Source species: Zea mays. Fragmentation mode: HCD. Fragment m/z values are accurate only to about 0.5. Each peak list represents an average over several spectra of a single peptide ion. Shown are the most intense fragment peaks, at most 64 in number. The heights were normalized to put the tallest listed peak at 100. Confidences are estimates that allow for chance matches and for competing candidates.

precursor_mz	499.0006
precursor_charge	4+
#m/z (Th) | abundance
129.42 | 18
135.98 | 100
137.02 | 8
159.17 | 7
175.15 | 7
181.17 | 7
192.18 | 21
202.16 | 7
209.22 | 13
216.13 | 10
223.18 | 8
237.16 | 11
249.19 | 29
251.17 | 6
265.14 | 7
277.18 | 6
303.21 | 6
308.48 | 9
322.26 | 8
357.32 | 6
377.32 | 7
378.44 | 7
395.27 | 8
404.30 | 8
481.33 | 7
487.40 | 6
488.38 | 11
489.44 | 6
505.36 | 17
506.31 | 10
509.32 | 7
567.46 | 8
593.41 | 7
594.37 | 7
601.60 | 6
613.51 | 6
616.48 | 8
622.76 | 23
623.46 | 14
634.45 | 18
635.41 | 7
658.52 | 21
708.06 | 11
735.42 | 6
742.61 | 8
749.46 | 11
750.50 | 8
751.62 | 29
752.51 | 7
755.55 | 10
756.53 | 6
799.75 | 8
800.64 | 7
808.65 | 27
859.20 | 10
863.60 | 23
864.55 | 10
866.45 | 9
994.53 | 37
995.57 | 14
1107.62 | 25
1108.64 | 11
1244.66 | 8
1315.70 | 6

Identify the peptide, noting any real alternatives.
IYTNSVAHIMNDETTRK (near certain)

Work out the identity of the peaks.
mz,ion
135.98,imm Y
994.53,y(8)
249.19,a(2)
751.62,y(13) 2+
808.65,y(14) 2+
1107.62,y(9)
622.76,y(10) 2+ or b(11) 2+
863.60,y(7)
658.52,y(11) 2+
634.45,y(5)
505.36,y(4)
995.57,y(8) M+1
708.06,y(12) 2+
488.38,y(4)-NH3
749.46,y(6) or b(7)
1108.64,y(9) M+1
864.55,y(7) M+1
859.20,y(15) 2+
1244.66,y(10) or b(11)
404.30,y(3)
742.61,y(13)-H2O 2+
635.41,y(5) M+1
487.40,y(4)-H2O
1315.70,y(11)
277.18,b(2)
303.21,y(2)

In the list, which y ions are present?
y2, y3, y4, y5, y7, y8, y9, y11, y12, y13, y14 and y15.

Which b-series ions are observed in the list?
b2.